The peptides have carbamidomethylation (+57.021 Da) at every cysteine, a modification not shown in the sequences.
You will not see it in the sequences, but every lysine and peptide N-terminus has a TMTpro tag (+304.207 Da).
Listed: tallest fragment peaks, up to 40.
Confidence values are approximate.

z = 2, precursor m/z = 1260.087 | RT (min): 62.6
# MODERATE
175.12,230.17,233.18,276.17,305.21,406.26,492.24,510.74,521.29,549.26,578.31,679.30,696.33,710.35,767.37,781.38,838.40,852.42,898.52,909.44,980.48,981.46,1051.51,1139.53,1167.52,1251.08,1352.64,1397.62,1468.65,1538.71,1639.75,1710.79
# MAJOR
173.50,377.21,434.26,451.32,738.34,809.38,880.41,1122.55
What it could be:
* ESGCAATGETEAAAAAAFGDTTR (very strong, 99%)
Monoisotopic mass: 2518.1567 Da
Bond coverage: 20 of 22
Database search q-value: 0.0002
Measured neutral mass: 2518.159 Da
Residues whose order the peaks leave open: G8-E9, T10-E11
Peaks accounted for:
175.12 y1
276.17 y2
305.21 tag ion
377.21 y3
406.26 a1
434.26 b1
492.24 y4
521.29 b2
549.26 y5
578.31 b3
679.30 y6-NH3
696.33 y6
710.35 a4
738.34 b4
767.37 y7
781.38 a5
809.38 b5
838.40 y8
852.42 a6
880.41 b6
909.44 y9
980.48 y10
981.46 b7
1051.51 y11
1122.55 y12
1139.53 a9
1167.52 b9
1251.08 precursor-H2O++
1352.64 y14
1397.62 b11
1468.65 b12
1538.71 y16
1639.75 y17
1710.79 y18

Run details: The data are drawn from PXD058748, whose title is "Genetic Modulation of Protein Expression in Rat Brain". The sample is from Rattus norvegicus. Sample details: material: whole brain. Proteolytic enzyme: trypsin. The mass spectrometer used was Orbitrap Fusion, with HCD as the fragmentation method.